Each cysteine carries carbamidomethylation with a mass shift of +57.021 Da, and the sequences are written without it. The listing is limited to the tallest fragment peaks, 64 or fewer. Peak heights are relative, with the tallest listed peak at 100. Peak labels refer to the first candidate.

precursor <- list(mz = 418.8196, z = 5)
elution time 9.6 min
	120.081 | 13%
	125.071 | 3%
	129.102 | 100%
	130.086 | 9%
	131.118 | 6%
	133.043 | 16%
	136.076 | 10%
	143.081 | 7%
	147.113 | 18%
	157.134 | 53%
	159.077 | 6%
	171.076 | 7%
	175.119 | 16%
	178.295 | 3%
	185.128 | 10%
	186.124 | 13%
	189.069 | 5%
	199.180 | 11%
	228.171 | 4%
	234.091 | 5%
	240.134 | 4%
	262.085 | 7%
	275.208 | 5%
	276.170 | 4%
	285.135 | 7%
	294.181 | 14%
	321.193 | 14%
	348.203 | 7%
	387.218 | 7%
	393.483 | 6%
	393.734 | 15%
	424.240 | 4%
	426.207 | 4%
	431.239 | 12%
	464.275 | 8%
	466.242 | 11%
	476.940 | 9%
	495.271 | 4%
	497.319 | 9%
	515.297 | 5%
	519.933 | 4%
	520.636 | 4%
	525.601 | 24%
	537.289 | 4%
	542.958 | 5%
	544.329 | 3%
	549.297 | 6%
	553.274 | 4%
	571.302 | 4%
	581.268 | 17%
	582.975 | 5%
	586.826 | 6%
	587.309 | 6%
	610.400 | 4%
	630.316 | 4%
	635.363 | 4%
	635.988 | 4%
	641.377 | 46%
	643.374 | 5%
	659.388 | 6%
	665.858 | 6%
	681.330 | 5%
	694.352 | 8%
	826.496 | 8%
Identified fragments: 147.11 [y1], 294.18 [y2], 431.24 [y3], 544.33 [y4], 641.38 [y5], 321.19 [y5^2], 826.50 [y7], 276.17 [y7^3], 464.28 [y8^2], 586.83 [y11^2], 665.86 [y13^2], 635.99 [y18^3], 185.13 [b2], 129.10 [y1-H2O], 130.09 [y1-NH3], 157.13 [a2], 348.20 [int PLH], 495.27 [int PLHF], 120.08 [immonium F], 133.04 [immonium C(cam)]
Matches:
#1 ALCTGEKGTGSTTGKPLHFK | near certain
Elemental formula: C90H148N26O29S | Calculated monoisotopic mass: 2089.0626 Da | Error: -0.5 ppm | Explained intensity: 54% | Bond coverage: 10 of 19 | Protein match: Peptidyl-prolyl cis-trans isomerase D (Ppid, Q9CR16) | Protein positions: 50-69 | Organism: Mus musculus | Measured neutral mass: 2089.062 Da | Order taken from the database: A1-L2, C3-K7, G8-T9, G10-T12, G14-K15

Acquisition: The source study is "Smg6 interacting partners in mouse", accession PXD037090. The sample was prepared from Mus musculus. Sample conditions: material: chromatoid body from testis; genotype: control (Smg6 floxed, Ngn3-Cre negative); extract: DDX4 immunoprecipitation (chromatoid body isolation). Digest: trypsin. The fragmentation method was HCD, and the measurements were made on LTQ Orbitrap Elite.